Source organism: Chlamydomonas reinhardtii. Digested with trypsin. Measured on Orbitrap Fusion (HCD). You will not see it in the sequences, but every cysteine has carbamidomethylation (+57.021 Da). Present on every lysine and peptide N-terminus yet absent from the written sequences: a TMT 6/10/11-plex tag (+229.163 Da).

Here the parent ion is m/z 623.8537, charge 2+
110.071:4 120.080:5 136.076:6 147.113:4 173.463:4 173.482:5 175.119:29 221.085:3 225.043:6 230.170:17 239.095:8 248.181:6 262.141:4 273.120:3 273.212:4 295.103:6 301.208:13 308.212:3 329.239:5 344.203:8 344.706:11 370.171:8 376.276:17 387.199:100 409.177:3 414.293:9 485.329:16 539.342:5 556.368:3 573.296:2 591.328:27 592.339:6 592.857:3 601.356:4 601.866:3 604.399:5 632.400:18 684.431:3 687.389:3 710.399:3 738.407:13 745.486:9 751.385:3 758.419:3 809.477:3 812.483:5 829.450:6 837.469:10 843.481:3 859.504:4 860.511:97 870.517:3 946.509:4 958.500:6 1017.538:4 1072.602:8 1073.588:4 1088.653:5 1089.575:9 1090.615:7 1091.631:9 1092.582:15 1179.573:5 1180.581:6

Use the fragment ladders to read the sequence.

Since the precursor at m/z 623.8537 has charge 2+, its neutral mass is 1245.693 Da.

y ladder, starting at 19.018 for water plus a proton, read from the C-terminus:
y1 175.119: +156.101 = R
y3 387.199: +212.080 = a gap consistent with D + P
y ion 946.509: +559.310 = residues left unassigned
Step from the final y ion to the whole peptide (MH+): 300.19 = A with the terminal +229.16

b-ion ladder, read starting at the N-terminus, from a single proton (1.007):
b1 301.208: +300.201 = A with the terminal +229.16
b2 414.293: +113.085 = L/I
b3 485.329: +71.036 = A
b4 632.400: +147.071 = F
b5 745.486: +113.086 = L/I
b6 860.511: +115.025 = D
b8 1072.602: +212.091 = a gap consistent with D + P
From: last b ion; to: whole peptide (MH+ - H2O); difference: 156.09 = R

These singly charged ions give only part of the sequence: ALAFLD<gap 212.091>R. L = Leu or Ile.

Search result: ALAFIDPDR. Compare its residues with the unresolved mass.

- PD: calculated 212.080, observed 212.091
Peptide mass: 1245.692 Da (calculated).

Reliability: secure
Fragment annotation:
imm F 120.080
y1 175.119
intact tag 230.170
y2-NH3 273.120
a1 273.212
b1 301.208
y3-NH3 370.171
y3 387.199
b2 414.293
b3 485.329
b4 632.400
b5 745.486
b6 860.511
y8 946.509
b8 1072.602